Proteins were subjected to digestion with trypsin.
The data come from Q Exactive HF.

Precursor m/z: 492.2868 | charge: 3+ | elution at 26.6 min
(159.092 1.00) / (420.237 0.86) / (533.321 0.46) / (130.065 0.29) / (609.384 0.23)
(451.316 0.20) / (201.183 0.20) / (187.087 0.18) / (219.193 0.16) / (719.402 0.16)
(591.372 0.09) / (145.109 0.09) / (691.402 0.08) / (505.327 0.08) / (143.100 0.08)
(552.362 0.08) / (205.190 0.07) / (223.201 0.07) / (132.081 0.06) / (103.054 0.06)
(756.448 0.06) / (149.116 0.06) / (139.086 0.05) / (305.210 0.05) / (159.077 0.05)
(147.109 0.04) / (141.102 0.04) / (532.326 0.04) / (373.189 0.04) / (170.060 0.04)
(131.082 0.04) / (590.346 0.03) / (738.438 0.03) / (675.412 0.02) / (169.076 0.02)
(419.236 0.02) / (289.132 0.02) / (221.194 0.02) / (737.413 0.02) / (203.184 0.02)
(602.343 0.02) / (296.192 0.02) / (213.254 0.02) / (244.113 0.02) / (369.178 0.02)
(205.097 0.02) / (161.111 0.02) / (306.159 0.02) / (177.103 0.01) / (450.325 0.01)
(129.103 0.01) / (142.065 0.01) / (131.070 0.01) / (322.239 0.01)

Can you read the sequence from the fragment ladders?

The precursor ion (m/z 492.2868, charge 3+) has a neutral mass of 1473.839 Da.

We read the y series from the C-terminus, starting from water plus a proton (19.018):
y1 451.316: +432.298 = K(+304.21)
y2 552.362: +101.046 = T
y3 609.384: +57.022 = G
y4 756.448: +147.064 = F
Last y ion to whole peptide (MH+): 718.40 = a stretch that the mass alone does not identify

b series from the N-terminal end, starting value H+ (1.007):
b1 420.237: +419.230 = D with the terminal +304.21
b2 533.321: +113.084 = L/I
b3 719.402: +186.081 = W

matched_peptide = [+304.2054]-DIWFGTK[+304.2054]; calculated_mass = 1473.844 Da. The mass differences alone cannot distinguish L from I.

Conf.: 99%
Peak assignments: int GT-CO = 131.082, int GT = 159.077, immonium W = 159.092, int FG-CO = 177.103, int FG = 205.097, y3-H2O++ = 296.192, whole tag = 305.210, b1 = 420.237, y1 = 451.316, a2 = 505.327, b2 = 533.321, y2 = 552.362, y3-H2O = 591.372, y3 = 609.384, a3 = 691.402, b3 = 719.402, y4-H2O = 738.438, y4 = 756.448